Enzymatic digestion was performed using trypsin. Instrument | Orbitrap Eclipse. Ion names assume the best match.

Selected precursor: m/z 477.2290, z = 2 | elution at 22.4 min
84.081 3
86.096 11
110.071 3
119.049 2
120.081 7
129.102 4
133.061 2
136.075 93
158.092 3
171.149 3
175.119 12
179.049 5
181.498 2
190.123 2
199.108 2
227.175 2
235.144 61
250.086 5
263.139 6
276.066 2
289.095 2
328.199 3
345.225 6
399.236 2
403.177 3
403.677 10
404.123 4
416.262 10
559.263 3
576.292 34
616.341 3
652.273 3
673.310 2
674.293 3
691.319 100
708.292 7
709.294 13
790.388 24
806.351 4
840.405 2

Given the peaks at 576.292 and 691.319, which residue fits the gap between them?
Between the peaks lies a gap of 115.027, matching aspartate (D), for which the residue mass is 115.027.

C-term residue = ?
That is arginine (R).

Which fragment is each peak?
175.12 y1+ +R
345.23 y3+ +GL
416.26 y4+ +A
576.29 y5+ +C(cam)
691.32 y6+ +D
790.39 y7+ +V
263.14 b2+ +YV
158.09 y1-NH3+
328.20 y3-NH3+
399.24 y4-NH3+
559.26 y5-NH3+
673.31 y6-H2O+
674.29 y6-NH3+
235.14 a2+
276.07 int. DC(cam)
289.10 int. C(cam)AG
404.12 int. DC(cam)AG
86.10 imm L/I
136.08 imm Y

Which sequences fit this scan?
- YVDC(cam)AGLR: 99%

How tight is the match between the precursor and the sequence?
Since the calculated m/z is 477.2291, the error works out to -0.2 ppm.

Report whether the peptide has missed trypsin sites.
None were missed.